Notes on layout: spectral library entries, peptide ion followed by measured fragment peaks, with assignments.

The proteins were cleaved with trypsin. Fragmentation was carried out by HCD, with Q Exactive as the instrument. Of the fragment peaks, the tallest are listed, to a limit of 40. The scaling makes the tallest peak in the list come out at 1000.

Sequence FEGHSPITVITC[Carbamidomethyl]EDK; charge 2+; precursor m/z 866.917
120.081(47) <imm. F>
129.102(58) <y_1-H2O>
130.086(28) <y_1-NH3>
136.076(50)
147.113(41) <y_1>
167.093(33)
175.119(25)
195.088(34)
223.155(70)
225.098(26)
243.109(24)
251.068(53)
251.150(50)
262.139(32) <y_2>
264.108(19) <GHS-H2O internal>
282.120(34) <GHS internal>
443.204(47) <a_4>
471.197(30) <b_4>
530.237(23) <a_5>
540.216(16) <b_5-H2O>
541.255(67)
551.212(23) <y_4>
558.231(59) <b_5>
558.335(22)
583.266(40)
599.261(27)
615.249(27)
616.254(94)
617.271(1000)
652.261(53) <y_5>
765.340(32) <y_6>
844.914(19)
857.909(32) <precursor-H2O^2+>
898.474(29)
965.461(22) <y_8>
997.543(16)
1175.596(90) <y_10>
1213.618(17)
1262.631(43) <y_11>
1482.727(19)
How sure: 0.99

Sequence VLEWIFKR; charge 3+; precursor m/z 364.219
84.081(53) <imm. K-NH3>
85.029(86)
86.097(1000) <imm. L/I>
96.139(54)
97.065(37)
102.055(66) <imm. E>
112.112(131)
120.081(105) <imm. F>
129.102(107)
130.065(103)
132.081(53)
136.076(53)
147.113(39)
157.060(70)
158.096(105)
159.091(267) <imm. W>
175.119(305) <y_1>
185.107(141)
185.165(206) <a_2>
213.102(39)
215.139(237) <LE-CO internal>
243.133(113) <LE internal>
251.068(119)
270.124(72)
272.176(92)
276.171(44) <FK internal>
288.134(60) <EW-CO internal>
288.203(385)
298.118(48) <EW-H2O internal>
298.191(129)
303.214(85) <y_2>
316.128(43) <EW internal>
375.227(96) <y_5^2+>
403.229(181)
430.742(138) <y_6-H2O^2+>
450.282(331) <y_3>
458.236(37)
563.366(271) <y_4>
749.445(245) <y_5>
878.492(40) <y_6>
How sure: 0.99

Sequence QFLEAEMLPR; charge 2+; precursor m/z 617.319
86.097(1000) <imm. L/I>
101.071(54) <a_1>
102.055(68) <imm. E>
120.081(210) <imm. F>
129.102(77)
130.086(41)
131.118(114)
136.076(141)
147.113(93)
175.119(105) <y_1>
207.113(90)
215.139(64) <LE-CO internal>
230.129(306)
231.112(207)
235.108(61)
243.133(124) <LE internal>
248.139(260) <a_2>
251.068(325)
255.145(144) <y_2-NH3>
258.123(223) <b_2-H2O>
259.107(41) <b_2-NH3>
260.196(52)
272.172(262) <y_2>
276.134(108) <b_2>
371.206(56) <b_3-H2O>
372.192(80) <b_3-NH3>
385.255(79) <y_3>
389.217(71) <b_3>
473.187(61)
516.297(205) <y_4>
586.269(43)
599.260(133)
608.313(218) <precursor-H2O^2+>
645.338(157) <y_5>
653.289(52)
716.374(343) <y_6>
800.353(69)
827.408(68) <y_7-H2O>
845.416(319) <y_7>
958.502(352) <y_8>
How sure: 0.99